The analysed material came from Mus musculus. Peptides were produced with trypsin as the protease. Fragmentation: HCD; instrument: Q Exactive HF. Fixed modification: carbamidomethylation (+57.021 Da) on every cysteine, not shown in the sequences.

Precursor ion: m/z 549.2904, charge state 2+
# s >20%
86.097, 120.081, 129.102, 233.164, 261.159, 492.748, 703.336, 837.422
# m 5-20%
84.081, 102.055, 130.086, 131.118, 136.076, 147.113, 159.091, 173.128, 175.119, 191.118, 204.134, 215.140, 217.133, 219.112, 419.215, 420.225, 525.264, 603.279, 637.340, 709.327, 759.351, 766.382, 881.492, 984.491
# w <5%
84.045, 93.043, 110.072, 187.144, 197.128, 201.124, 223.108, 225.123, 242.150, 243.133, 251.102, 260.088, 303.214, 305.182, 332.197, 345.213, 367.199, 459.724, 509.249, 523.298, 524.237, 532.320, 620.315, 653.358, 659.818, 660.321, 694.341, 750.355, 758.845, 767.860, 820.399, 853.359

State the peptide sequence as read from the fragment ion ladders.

For precursor m/z 549.2904 and charge 2+: neutral mass 1096.566 Da.

y series read C-terminus first; origin at water plus a proton (19.018):
y1 147.113: +128.095 = K
y2 204.134: +57.021 = G
y3 367.199: +163.065 = Y
y4 523.298: +156.099 = R
y5 637.340: +114.042 = N
y6 766.382: +129.042 = E
y7 837.422: +71.040 = A
y8 984.491: +147.069 = F
Taking the last y ion from MH+ leaves 113.08 = L/I

b ladder as read from the N-terminus, with a proton (1.007) as the base:
b2 261.159: +260.152 = a gap (could be F + L/I, in either order)
b3 332.197: +71.038 = A

Match: IFAENRYGK, calculated mass 1096.567 Da. Caveat: nothing in these steps tells L from I.

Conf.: 0.99
Ions assigned: y1 147.113, y2 204.134, y3 367.199, y4 523.298, y5 637.340, y6 766.382, y7 837.422, y7++ 419.215, y8 984.491, y8++ 492.748, b2 261.159, b3 332.197, y1-H2O 129.102, y1-NH3 130.086, y5-NH3 620.315, y7-NH3 820.399, a2 233.164, int. FA-CO 191.118, int. FA 219.112, immonium E-H2O 84.045, immonium K-NH3 84.081, immonium L/I 86.097, immonium E 102.055, immonium F 120.081, immonium Y 136.076
Probably mixed in: SGDWKGYTGK [z=2] - b3 260.088, y3 305.182, y5 525.264, y6 653.358